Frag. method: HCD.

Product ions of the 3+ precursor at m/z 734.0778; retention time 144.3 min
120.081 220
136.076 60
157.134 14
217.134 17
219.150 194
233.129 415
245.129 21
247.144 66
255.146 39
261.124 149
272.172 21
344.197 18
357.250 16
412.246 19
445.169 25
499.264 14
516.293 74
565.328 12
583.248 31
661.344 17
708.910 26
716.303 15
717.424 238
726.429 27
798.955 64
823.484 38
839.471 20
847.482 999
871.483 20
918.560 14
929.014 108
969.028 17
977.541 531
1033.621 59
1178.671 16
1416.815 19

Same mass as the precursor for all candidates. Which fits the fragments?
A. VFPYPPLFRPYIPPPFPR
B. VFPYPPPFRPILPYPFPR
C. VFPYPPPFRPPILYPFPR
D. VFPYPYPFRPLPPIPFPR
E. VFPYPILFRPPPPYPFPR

D, VFPYPYPFRPLPPIPFPR.

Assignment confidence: almost certain, 99%
Identified fragments:
272.17 y2
516.29 y4
726.43 y6
823.48 y7
412.25 y7++
1033.62 y9
717.42 y12++
798.96 y13++
847.48 y14++
929.01 y15++
977.54 y16++
247.14 b2
344.20 b3
255.15 y2-NH3
499.26 y4-NH3
1416.82 y12-NH3
708.91 y12-NH3++
969.03 y16-NH3++
219.15 a2
217.13 internal FP-CO
233.13 internal PY-CO
245.13 internal FP
261.12 internal PY
661.34 internal PYPFR
120.08 imm(F)
136.08 imm(Y)